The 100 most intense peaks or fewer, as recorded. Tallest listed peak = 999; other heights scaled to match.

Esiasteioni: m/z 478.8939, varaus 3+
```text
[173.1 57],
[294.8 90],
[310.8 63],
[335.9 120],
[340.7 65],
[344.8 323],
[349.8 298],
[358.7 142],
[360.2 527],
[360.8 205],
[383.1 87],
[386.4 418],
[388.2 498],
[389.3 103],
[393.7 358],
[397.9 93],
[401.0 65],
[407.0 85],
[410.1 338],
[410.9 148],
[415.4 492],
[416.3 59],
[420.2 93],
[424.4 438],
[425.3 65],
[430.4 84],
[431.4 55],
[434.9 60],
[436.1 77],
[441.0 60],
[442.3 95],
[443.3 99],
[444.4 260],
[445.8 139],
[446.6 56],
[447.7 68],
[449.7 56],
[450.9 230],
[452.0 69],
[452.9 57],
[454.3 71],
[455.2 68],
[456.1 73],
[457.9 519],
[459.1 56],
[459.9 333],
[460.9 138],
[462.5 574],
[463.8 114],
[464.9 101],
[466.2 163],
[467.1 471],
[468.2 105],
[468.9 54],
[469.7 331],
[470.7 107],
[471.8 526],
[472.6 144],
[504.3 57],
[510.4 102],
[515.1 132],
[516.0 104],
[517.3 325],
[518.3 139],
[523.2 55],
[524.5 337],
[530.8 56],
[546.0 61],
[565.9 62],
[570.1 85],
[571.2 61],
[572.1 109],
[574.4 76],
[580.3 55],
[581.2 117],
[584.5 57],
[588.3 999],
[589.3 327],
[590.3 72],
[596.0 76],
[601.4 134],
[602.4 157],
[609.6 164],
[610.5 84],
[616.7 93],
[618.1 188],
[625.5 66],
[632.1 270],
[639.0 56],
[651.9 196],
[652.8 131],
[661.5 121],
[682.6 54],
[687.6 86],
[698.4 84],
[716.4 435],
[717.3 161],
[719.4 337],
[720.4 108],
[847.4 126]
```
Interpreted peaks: y4 388.2, y5 +E 517.3, y6 +A 588.3, y7 +M 719.4, y7(2+) 360.2, y8(2+) +V 410.1, y12(2+) 632.1, b2 +AT 173.1, b7 716.4, b7(2+) 358.7, b8 +M 847.4, b8(2+) 424.4, b9(2+) +A 459.9, b10(2+) +E 524.5, b12(2+) +PG 601.4, b8-H2O(2+) 415.4, b9-H2O(2+) 450.9, y4 isotope 389.3, y5 isotope 518.3, y6 isotope 589.3, b7 isotope 717.3, y7 isotope 720.4
Sequences that fit:
* ATYHGSVMAEPGSK (secure)
PTMs: none
Chemical formula: C61H95N17O21S
Theoretical neutral mass: 1433.6609 Da
Precursor error: -0.7 ppm
Matched intensity: 40%
Precursor neutral mass: 1433.660 Da

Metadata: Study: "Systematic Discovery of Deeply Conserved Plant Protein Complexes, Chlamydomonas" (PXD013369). The biological source of the sample is Chlamydomonas reinhardtii. The sample: run type: fraction series; strain: UTEX 2337 (cell wall-less); material: whole cells; extract: nuclear extract (CelLytic PN kit); method: size exclusion fractionation (BioSep-SEC-s4000), Orbitrap Fusion; fraction: 27. The digest was prepared with trypsin. Expect fragment mass errors of up to 0.5 m/z.